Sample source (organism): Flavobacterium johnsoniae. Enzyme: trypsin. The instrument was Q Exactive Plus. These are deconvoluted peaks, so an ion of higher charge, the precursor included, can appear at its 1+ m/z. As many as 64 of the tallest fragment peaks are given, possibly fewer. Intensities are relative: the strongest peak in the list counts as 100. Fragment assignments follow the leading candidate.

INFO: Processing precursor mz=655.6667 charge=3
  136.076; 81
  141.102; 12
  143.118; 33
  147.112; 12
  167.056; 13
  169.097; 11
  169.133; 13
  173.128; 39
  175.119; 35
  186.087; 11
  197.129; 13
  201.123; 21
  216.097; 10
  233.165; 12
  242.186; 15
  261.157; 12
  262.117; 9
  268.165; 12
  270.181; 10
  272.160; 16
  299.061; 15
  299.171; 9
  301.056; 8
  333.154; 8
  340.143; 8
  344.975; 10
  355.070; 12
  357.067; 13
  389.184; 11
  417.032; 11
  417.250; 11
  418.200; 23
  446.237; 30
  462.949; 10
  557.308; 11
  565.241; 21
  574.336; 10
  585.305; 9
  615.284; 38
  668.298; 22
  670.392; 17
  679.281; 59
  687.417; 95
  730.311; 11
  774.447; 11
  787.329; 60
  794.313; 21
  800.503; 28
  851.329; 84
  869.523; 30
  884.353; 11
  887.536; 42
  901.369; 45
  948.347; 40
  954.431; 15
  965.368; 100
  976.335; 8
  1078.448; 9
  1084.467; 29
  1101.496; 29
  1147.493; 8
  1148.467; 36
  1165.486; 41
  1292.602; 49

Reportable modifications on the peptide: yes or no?
Yes. To be listed: oxidation on M14.

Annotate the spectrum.
b3-H2O++ 169.133, internal IS-CO 173.128, y1 175.119, internal NA 186.087, internal IS 201.123, internal IF-CO 233.165, b2 242.186, internal IF 261.157, internal FN 262.117, internal AIS 272.160, internal NAI 299.171, internal FNA 333.154, y5++ 340.143, y3 418.200, internal IFNA 446.237, y4 565.241, y5-CH4SO 615.284, b6-NH3 670.392, y5 679.281, b6 687.417, y6-CH4SO 730.311, y7-CH4SO 787.329, y6 794.313, b7 800.503, y7 851.329, b8-H2O 869.523, b8 887.536, y8-CH4SO 901.369, y8-NH3 948.347, y8 965.368, y9 1078.448, y10-CH4SO 1101.496, y10-H2O 1147.493, y10-NH3 1148.467, y10 1165.486

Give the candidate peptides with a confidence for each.
1) IKIFNAISLNGDNM[Oxidation]NER (prob. 0.99)